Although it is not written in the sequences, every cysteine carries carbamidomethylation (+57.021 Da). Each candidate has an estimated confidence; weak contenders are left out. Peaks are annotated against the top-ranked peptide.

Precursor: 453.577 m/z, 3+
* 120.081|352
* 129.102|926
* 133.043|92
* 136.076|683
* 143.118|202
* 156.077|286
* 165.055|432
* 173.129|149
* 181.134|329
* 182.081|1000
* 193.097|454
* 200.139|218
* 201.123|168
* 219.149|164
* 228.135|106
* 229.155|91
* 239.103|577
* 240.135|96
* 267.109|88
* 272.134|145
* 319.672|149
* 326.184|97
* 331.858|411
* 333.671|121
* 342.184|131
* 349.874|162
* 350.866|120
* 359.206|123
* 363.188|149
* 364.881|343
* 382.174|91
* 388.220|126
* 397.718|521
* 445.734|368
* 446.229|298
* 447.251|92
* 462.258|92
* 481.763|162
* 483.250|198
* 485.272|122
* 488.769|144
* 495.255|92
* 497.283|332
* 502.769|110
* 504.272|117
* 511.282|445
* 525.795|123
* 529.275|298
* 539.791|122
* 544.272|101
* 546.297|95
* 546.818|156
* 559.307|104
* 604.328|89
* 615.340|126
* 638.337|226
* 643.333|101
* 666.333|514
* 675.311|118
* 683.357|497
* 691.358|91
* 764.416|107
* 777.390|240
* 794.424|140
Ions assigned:
y1 +Y 182.081
y2 +G 239.103
b2 +RD 272.134
b5 +LSG 529.275
b6 +H 666.333
b6++ 333.671
b7 +K 794.424
b7++ 397.718
b9++ +NI 511.282
b8-H2O++ 445.734
b8-NH3++ 446.229
b9-NH3++ 502.769
a6 638.337
imm Y 136.076
Proposed sequence: RDLSGHKNIVGY 99%
Chemical formula: C59H95N19O18
Intensity explained: 36%
Observed mass: 1357.709 Da
Specificity: one end was not made by the enzyme
Order not fixed by the main ion series: R1-D2, L3-G5, N8-I9

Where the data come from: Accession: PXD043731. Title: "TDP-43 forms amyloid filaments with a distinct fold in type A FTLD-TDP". The sample was sourced from Homo sapiens. Enzymatic digestion was performed using chymotrypsin. Fragment spectra were generated by HCD and measured on Orbitrap Eclipse.